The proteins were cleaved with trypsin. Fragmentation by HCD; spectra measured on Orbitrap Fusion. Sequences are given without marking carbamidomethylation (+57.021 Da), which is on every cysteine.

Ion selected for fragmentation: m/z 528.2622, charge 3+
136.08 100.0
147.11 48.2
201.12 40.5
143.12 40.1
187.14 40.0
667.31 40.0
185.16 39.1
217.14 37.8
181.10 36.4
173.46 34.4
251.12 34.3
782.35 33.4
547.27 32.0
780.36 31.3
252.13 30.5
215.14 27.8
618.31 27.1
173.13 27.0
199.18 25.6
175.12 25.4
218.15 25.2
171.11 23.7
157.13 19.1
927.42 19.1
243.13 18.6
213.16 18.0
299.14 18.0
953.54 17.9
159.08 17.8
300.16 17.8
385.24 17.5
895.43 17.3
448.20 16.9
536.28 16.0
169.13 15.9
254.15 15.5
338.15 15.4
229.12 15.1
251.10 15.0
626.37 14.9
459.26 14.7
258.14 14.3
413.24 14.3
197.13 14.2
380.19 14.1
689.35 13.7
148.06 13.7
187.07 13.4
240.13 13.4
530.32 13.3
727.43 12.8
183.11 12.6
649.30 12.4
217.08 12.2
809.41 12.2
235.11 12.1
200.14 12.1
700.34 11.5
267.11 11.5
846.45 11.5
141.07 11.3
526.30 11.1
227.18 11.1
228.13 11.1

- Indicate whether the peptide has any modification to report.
  No, there is none to report.

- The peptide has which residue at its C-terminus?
  Lysine [K].

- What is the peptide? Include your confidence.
  - EHAITDLNAAVDDAK | firm, 99%

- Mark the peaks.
  147.11 is y1, 218.15 is y2, 448.20 is y4, 547.27 is y5, 618.31 is y6, 689.35 is y7, 267.11 is b2, 338.15 is b3, 667.31 is b6, 200.14 is y2-H2O, 201.12 is y2-NH3, 649.30 is b6-H2O

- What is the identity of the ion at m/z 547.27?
  The ion y5 accounts for m/z 547.27: the last 5 residues (VDDAK), charge 1+.